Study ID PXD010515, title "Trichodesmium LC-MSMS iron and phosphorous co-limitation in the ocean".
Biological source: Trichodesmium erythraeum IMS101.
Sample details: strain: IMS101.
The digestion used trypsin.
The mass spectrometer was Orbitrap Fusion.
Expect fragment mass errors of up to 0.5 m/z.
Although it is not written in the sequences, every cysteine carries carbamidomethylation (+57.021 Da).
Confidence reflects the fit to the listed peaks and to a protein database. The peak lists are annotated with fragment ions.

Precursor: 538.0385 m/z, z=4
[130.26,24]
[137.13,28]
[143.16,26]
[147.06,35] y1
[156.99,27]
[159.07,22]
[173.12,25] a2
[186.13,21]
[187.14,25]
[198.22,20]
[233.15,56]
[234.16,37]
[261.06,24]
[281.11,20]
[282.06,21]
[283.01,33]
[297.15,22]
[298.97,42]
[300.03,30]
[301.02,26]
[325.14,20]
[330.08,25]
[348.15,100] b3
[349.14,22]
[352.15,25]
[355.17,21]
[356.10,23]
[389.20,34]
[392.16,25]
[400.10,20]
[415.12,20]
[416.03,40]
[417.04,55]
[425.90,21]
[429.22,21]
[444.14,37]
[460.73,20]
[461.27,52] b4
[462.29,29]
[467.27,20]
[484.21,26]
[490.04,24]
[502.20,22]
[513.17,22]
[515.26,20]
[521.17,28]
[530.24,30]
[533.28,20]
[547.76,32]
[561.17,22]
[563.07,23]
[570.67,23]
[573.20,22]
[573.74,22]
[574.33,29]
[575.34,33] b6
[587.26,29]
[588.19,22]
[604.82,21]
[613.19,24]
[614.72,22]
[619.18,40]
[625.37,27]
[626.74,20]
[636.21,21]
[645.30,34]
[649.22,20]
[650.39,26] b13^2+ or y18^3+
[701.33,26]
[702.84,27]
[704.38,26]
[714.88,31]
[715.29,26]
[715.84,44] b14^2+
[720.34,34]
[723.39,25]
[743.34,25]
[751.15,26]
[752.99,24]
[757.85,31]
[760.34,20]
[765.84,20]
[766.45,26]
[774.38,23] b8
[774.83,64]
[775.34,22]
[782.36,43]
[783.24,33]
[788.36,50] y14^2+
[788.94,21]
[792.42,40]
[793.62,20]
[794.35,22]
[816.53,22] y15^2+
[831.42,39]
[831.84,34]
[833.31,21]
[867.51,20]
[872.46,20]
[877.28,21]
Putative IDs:
1. TVM(ox)IGGKAAPGYHMAKM(ox)IIK	likely, 80%
2. TVM(ox)IGGKAAPGYHM(ox)AKMIIK	unlikely, 20%
The site of the modification is ambiguous.
Organism: Oryctolagus cuniculus